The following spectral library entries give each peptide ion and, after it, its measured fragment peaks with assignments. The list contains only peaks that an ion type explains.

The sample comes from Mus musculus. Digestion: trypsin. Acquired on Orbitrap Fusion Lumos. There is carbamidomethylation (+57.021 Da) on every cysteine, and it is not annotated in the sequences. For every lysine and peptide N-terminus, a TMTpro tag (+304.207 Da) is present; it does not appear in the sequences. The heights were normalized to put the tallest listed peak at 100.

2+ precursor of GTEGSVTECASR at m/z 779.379
158.092 21 y1-NH3
175.118 65 y1
245.123 20 y2-NH3
262.149 15 y2
305.213 22 whole tag
333.186 15 y3
362.234 27 b1
476.190 24 y4-NH3
493.216 100 y4
592.324 25 b3
649.345 16 b4
718.365 24 b5-H2O
736.376 50 b5
835.444 28 b6
936.490 17 b7
966.425 34 y9
1065.534 30 b8
Probability correct: 0.99

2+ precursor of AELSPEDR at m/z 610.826
158.092 12 y1-NH3
175.119 100 y1
199.107 9 internal PE-CO
227.102 11 internal PE
273.119 9 y2-NH3
290.145 43 y2
305.214 17 whole tag
342.129 14 internal PED
348.256 6 a1
376.251 16 b1
499.214 29 y4-NH3
505.293 30 b2
516.240 20 y4
586.245 7 y5-NH3
590.382 6 a3
603.272 13 y5
618.377 18 b3
687.398 8 b4-H2O
705.408 24 b4
716.356 34 y6
845.396 9 y7
Probability correct: 0.99

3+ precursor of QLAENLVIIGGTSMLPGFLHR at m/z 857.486
110.071 20 Imm-H
120.080 56 Imm-F
175.118 27 y1
244.092 10 internal EN
305.214 32 whole tag
433.272 15 b1
546.356 38 b2
617.393 35 b3
726.403 38 y6
746.436 32 b4
860.477 100 b5
973.562 86 b6
1072.630 40 b7
1215.627 18 y11
1272.648 61 y12
1385.733 27 y13
1498.816 17 y14
Probability correct: 0.99